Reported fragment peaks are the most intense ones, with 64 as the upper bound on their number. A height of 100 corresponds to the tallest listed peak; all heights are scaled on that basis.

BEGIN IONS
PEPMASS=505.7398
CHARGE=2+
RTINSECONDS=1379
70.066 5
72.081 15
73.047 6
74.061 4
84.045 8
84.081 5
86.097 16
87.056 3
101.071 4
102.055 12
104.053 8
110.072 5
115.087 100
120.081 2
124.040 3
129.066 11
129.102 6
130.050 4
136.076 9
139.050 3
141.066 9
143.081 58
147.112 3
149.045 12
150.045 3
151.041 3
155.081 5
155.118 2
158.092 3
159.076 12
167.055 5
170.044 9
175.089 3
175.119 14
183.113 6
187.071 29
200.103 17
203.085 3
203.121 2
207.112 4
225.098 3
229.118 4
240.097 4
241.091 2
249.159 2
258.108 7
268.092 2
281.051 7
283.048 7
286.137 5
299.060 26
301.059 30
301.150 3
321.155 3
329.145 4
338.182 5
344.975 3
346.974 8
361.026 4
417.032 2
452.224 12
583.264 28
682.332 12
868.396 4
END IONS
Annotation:
- y1, 175.119
- y2, 338.182
- y3, 452.224
- y4, 583.264
- y5, 682.332
- y7, 868.396
- b2, 143.081
- b3, 200.103
- b4, 329.145
- y1-NH3, 158.092
- y2-NH3, 321.155
- a2, 115.087
- a4, 301.150
- internal AG-CO, 101.071
- internal AG, 129.066
- internal GE-CO, 159.076
- internal GE, 187.071
- internal EV, 229.118
- internal AGE-H2O, 240.097
- internal AGE, 258.108
- internal GEV, 286.137
- Imm-V, 72.081
- Imm-E-H2O, 84.045
- Imm-N, 87.056
- Imm-E, 102.055
- Imm-M, 104.053
- Imm-Y, 136.076
Potential peptides: {"AAGEVMNYR": 0.99}
Species: Priestia megaterium
Measured neutral mass: 1009.465 Da
Residues the ladder does not order: none

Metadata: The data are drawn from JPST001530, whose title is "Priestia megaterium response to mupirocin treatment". The sample originates from Priestia megaterium NBRC 15308 = ATCC 14581. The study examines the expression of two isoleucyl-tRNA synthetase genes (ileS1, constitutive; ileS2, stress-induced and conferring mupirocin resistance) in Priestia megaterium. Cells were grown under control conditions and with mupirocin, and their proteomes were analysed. Sample details: strain: NBRC 15308 (ATCC 14581). Protease used: trypsin. Spectrometer: Q Exactive.